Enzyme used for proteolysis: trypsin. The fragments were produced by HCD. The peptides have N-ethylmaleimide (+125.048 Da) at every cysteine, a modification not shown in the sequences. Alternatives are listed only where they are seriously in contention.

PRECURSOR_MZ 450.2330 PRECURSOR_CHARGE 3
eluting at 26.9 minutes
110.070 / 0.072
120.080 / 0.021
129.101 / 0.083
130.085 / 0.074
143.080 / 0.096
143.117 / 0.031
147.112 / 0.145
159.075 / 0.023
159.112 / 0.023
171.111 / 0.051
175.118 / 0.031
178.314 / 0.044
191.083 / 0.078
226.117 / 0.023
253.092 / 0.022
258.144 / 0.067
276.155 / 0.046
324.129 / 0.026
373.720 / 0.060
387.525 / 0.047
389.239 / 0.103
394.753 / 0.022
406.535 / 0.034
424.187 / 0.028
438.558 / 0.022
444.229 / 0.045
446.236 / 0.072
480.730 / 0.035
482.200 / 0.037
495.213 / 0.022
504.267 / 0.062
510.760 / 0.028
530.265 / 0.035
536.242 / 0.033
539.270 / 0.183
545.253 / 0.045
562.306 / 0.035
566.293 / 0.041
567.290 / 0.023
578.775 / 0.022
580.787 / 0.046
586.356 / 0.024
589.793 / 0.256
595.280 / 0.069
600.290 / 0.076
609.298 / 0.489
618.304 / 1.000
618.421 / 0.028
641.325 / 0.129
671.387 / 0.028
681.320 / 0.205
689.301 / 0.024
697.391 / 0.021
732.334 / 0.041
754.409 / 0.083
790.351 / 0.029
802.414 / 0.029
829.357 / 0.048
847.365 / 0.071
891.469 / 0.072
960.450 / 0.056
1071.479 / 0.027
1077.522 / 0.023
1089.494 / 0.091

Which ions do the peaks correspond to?
- y1, 147.112
- y2, 276.155
- y3, 389.239
- y4, 504.267
- y5, 641.325
- y6, 754.409
- y7, 891.469
- y7^2, 446.236
- y8^2, 510.760
- y9, 1077.522
- y9^2, 539.270
- y10^2, 589.793
- y11^2, 618.304
- b2, 171.111
- b6, 595.280
- b9, 960.450
- b9^2, 480.730
- y1-H2O, 129.101
- y1-NH3, 130.085
- y2-H2O, 258.144
- y9-H2O^2, 530.265
- y10-H2O^2, 580.787
- y11-H2O^2, 609.298
- a2, 143.117
- a6, 567.290
- p-H2O^3, 444.229
- GT internal, 159.075
- HD internal, 253.092
- GEH internal, 324.129
- imm(H), 110.070

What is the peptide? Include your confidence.
IGTGEHLHDLEK (prob. 0.99)

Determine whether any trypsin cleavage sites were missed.
No missed cleavages.

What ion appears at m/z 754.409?
The ion at m/z 754.409 is y6, corresponding to the last 6 residues (LHDLEK), charge 1+.

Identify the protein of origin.
signal-recognition-particle GTPase (FGENESH: predicted gene_3.628, A0A0K3CGN9, Rhodotorula toruloides), residues 288 to 299; number of other genes with the same peptide: 2.

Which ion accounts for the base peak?
Ion y11^2 is the peak at m/z 618.304: the last 11 residues (GTGEHLHDLEK), charge 2+.